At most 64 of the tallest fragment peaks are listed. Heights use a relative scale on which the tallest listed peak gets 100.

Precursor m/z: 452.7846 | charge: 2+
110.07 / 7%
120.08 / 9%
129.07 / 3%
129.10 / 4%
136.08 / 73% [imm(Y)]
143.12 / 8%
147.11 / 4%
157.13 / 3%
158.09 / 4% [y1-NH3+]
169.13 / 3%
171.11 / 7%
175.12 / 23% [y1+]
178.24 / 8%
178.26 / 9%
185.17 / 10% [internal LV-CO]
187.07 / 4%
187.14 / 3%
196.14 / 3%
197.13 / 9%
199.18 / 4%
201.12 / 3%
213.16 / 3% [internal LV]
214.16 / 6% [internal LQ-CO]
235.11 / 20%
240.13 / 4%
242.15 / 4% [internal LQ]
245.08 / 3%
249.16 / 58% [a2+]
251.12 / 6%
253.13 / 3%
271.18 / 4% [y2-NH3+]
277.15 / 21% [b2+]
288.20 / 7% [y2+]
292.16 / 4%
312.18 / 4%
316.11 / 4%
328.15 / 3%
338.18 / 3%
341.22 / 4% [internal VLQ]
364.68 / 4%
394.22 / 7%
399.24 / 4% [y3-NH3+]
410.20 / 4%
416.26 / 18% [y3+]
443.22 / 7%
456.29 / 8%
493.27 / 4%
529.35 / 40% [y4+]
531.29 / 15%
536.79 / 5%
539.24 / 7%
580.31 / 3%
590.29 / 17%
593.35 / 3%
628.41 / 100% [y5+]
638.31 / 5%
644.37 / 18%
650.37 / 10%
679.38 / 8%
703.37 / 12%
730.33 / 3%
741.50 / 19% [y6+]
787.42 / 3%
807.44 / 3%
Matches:
  YLVLQLR, 99%
Error: +0.5 ppm
Precursor neutral mass: 903.555 Da
Order taken from the database: none

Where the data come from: The sample was prepared from Moorella thermoacetica ATCC 39073. Experimental condition: strain: ATCC 39073. The proteins had been digested by trypsin. Recorded with HCD fragmentation (instrument: Orbitrap Fusion Lumos).